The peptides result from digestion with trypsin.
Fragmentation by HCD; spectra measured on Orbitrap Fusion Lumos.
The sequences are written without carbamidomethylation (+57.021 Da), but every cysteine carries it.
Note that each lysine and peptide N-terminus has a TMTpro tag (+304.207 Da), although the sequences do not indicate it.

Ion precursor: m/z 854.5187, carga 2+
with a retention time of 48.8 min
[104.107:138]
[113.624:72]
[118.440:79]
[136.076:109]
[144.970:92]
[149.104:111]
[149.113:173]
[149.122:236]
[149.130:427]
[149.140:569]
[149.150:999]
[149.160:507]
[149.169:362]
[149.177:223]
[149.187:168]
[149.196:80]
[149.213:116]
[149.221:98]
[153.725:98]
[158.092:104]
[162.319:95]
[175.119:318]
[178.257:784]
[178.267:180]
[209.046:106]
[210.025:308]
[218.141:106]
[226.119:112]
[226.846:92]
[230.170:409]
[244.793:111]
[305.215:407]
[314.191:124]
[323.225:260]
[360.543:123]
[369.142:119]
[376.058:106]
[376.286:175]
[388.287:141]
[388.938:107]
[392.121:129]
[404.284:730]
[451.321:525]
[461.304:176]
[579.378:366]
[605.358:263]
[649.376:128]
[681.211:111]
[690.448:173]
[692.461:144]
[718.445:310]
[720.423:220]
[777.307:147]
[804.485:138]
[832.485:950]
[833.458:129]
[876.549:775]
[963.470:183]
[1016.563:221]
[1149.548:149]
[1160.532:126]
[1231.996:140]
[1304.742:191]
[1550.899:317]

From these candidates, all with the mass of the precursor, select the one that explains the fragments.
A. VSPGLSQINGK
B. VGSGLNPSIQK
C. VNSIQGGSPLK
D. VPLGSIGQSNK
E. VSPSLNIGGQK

B fits best. The number of matched b and y ions is 3 for A, 11 for B, 5 for C, 3 for D and 4 for E.

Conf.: confident, 99%
What each peak is:
305.215  cleaved tag
376.286  a1
404.284  b1
451.321  y1
461.304  b2
579.378  y2
605.358  b4
690.448  a5
692.461  y3
718.445  b5
804.485  a6
832.485  b6
876.549  y5
1016.563  b8
1304.742  y10